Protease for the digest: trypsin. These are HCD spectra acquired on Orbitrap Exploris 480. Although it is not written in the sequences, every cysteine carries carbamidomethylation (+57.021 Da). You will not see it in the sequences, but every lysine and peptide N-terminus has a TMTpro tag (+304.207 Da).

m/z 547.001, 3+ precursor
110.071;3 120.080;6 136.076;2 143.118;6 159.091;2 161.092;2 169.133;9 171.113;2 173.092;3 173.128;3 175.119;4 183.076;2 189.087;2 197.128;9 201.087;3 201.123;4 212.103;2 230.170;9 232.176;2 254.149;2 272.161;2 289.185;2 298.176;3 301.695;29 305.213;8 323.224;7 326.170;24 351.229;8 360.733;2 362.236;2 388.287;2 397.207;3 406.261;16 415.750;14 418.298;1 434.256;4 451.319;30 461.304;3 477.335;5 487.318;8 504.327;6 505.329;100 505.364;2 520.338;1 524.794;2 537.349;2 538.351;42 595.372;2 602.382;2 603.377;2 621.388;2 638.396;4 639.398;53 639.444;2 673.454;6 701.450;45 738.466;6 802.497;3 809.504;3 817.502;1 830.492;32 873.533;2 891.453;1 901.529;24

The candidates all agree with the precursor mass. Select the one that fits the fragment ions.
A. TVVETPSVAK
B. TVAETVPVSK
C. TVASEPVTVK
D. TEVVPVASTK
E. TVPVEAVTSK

The answer is E. The b and y ions that match come to 3 for A, 4 for B, 3 for C, 5 for D and 11 for E.

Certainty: 99%
Annotation: 451.319 y1, 538.351 y2, 639.398 y3, 738.466 y4, 809.504 y5, 406.261 b1, 505.329 b2, 602.382 b3, 701.450 b4, 830.492 b5, 901.529 b6, 520.338 y2-H2O, 621.388 y3-H2O, 360.733 y4-H2O++, 487.318 b2-H2O, 477.335 a2, 673.454 a4, 802.497 a5, 873.533 a6, 143.118 AV-CO internal, 161.092 TS-CO internal, 169.133 VP-CO internal, 171.113 AV internal, 173.092 EA-CO internal, 173.128 VT-CO internal, 183.076 EA-H2O internal, 189.087 TS internal, 197.128 VP internal, 201.087 EA internal, 201.123 VT internal, 254.149 AVT-H2O internal, 272.161 AVT internal, 326.170 PVE internal, 397.207 PVEA internal, 305.213 cleaved tag